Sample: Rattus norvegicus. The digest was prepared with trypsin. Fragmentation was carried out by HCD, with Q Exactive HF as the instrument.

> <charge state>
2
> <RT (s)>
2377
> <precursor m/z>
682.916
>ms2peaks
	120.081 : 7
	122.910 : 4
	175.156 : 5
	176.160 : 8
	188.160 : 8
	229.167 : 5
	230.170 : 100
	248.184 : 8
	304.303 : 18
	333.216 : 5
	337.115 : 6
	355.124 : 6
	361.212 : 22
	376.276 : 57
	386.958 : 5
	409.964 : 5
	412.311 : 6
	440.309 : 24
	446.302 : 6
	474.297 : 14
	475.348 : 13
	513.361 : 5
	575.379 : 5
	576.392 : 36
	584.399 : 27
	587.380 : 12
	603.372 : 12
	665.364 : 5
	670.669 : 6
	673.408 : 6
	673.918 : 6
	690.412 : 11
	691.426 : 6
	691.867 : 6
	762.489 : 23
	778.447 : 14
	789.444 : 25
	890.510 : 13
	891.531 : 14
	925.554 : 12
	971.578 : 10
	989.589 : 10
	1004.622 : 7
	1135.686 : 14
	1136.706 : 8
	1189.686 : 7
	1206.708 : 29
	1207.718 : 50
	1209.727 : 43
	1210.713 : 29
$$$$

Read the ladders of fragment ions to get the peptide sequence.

Neutral precursor mass: 1363.817 Da, from m/z 682.916 at charge 2+.

y series, read from the C-terminus, beginning at water plus a proton (19.018):
y1 376.276: +357.258 = K(+229.16)
y2 475.348: +99.072 = V
y3 576.392: +101.044 = T
y4 691.426: +115.034 = D
y5 778.447: +87.021 = S
y6 891.531: +113.084 = L/I
y7 1004.622: +113.091 = L/I
Intact peptide (MH+) less the final y ion: 360.20 = M with the terminal +229.16

b series, N-terminal residue first, counted from a proton (1.007):
b1 361.212: +360.205 = M with the terminal +229.16
b2 474.297: +113.085 = L/I
b3 587.380: +113.083 = L/I
b5 789.444: +202.064 = a gap that may be A + M, or D + S (this step gives no order)
Last b ion to whole peptide (MH+, less water): 557.37 = a stretch that the mass alone does not identify

[TMT6plex]-MILSDTVK[TMT6plex], calculated mass 1363.815 Da, is the peptide that was matched. Caveat: nothing in these steps tells L from I.

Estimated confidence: near certain, 99%
Labelled peaks: whole tag = 230.170, y1 = 376.276, y3 = 576.392, b5 = 789.444, b1 = 361.212, b2 = 474.297, y5 = 778.447, y6 = 891.531, y2 = 475.348, b3 = 587.380, y7 = 1004.622, a2 = 446.302, y4 = 691.426, precursor-18^2 = 673.918, y4-18 = 673.408, a1 = 333.216